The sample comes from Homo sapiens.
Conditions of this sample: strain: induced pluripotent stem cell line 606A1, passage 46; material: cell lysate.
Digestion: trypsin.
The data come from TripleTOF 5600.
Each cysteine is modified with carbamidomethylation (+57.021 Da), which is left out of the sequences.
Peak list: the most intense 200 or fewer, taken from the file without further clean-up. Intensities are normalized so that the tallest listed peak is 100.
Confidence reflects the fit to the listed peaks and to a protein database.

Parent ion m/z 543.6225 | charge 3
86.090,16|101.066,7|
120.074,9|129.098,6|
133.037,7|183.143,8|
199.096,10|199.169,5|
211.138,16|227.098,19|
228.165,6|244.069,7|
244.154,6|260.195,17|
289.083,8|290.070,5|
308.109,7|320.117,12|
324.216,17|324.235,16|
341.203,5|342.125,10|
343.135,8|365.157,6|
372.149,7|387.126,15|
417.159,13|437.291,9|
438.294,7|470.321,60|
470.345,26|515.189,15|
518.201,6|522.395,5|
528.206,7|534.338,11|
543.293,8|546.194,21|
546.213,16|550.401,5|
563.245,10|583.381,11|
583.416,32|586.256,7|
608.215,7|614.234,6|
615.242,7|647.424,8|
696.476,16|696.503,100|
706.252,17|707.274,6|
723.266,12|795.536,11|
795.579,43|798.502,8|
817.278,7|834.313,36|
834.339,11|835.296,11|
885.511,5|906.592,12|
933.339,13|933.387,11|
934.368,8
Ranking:
1. FGDPECQVILPLLK [probable]
Modified residues: only the fixed ones | Calculated monoisotopic mass: 1627.8644 Da | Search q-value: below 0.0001 | From protein: Trifunctional purine biosynthetic protein adenosine-3 (GART, P22102) | Position in protein: 293-306 | Taxon: Homo sapiens | Neutral mass: 1627.846 Da
Fragment annotation: 696.50 = y(6), 795.58 = y(7), 834.31 = b(7), 583.42 = y(5), 260.20 = y(2), 706.25 = b(6), 546.21 = b(5), 906.59 = y(8)-NH3, 933.39 = b(8), 528.21 = b(5)-H2O, 817.28 = b(7)-NH3